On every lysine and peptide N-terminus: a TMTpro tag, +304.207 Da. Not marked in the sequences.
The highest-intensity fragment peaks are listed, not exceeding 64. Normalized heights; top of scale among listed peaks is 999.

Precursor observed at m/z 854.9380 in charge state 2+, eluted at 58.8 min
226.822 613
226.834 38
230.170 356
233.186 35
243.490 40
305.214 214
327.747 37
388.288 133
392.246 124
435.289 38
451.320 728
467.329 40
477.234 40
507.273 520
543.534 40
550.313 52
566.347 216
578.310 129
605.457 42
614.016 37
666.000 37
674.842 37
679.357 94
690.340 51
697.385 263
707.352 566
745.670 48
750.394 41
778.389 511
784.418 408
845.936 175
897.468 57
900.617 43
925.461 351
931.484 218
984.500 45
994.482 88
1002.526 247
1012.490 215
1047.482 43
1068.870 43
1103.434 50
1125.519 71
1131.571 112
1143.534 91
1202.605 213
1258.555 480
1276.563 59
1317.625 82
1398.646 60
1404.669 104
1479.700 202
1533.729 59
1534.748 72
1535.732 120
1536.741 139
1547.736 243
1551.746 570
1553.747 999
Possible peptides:
- SDAEAFSMDK | 0.99
Theoretical neutral mass: 1707.8635 Da
Intensity explained: 59%
Bond coverage: 9 of 9
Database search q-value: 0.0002
Assignments:
intact tag 305.214
b1 392.246
y1 451.320
b2 507.273
a3 550.313
y2 566.347
b3 578.310
a4 679.357
y3 697.385
b4 707.352
a5 750.394
b5 778.389
y4 784.418
p-H2O++ 845.936
a6 897.468
b6 925.461
y5 931.484
a7 984.500
b7-H2O 994.482
y6 1002.526
b7 1012.490
b8-H2O 1125.519
y7 1131.571
b8 1143.534
y8 1202.605
b9 1258.555
y9 1317.625

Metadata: Protease: trypsin. Acquired on Orbitrap Fusion Lumos.